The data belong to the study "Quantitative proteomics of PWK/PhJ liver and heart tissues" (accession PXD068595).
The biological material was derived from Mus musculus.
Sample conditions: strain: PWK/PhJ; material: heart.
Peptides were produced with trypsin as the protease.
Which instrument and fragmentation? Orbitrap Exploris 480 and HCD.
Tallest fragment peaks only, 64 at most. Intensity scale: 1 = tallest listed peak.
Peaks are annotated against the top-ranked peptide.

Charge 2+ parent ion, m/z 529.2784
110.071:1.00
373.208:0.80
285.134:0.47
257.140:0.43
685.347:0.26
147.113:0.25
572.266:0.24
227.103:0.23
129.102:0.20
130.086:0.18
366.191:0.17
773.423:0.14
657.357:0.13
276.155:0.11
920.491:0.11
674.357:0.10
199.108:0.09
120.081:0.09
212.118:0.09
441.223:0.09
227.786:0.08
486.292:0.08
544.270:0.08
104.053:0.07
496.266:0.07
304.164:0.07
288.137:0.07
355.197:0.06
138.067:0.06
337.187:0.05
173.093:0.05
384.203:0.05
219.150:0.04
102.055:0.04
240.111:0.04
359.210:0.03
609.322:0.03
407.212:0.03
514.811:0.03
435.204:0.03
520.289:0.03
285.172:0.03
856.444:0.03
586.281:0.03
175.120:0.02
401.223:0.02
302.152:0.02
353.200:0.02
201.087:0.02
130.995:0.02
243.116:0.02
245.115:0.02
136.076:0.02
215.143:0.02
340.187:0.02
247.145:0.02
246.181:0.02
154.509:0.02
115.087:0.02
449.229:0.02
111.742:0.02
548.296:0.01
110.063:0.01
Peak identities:
| m/z | ion |
|---|---|
| 110.071 | imm. H |
| 373.208 | y(3) |
| 285.134 | b(2) |
| 257.140 | a(2) |
| 685.347 | b(6) |
| 147.113 | y(1) |
| 572.266 | b(5) |
| 227.103 | internal PE |
| 129.102 | y(1)-H2O |
| 130.086 | y(1)-NH3 |
| 366.191 | b(3)-H2O |
| 773.423 | y(7) |
| 657.357 | a(6) |
| 276.155 | y(2) |
| 920.491 | y(8) |
| 674.357 | y(6) |
| 199.108 | internal PE-CO |
| 120.081 | imm. F |
| 441.223 | b(4) |
| 486.292 | y(4) |
| 544.270 | a(5) |
| 104.053 | imm. M |
| 304.164 | internal FVG |
| 288.137 | internal VGM |
| 355.197 | y(3)-H2O |
| 384.203 | b(3) |
| 219.150 | internal FV-CO |
| 102.055 | imm. E |
| 435.204 | internal FVGM |
| 401.223 | internal VGML |
| 302.152 | internal GML |
| 340.187 | internal LPE |
| 247.145 | internal FV |
Best hit: HFVGMLPEK
Assignment confidence: very strong
Elemental formula: C49H76N12O12S; Monoisotopic mass: 1056.5426 Da; Share of listed intensity explained: 86%; Bond coverage: 8 of 8; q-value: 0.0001; Taxon: Mus musculus; Precursor neutral mass: 1056.542 Da; Residues whose order the peaks leave open: none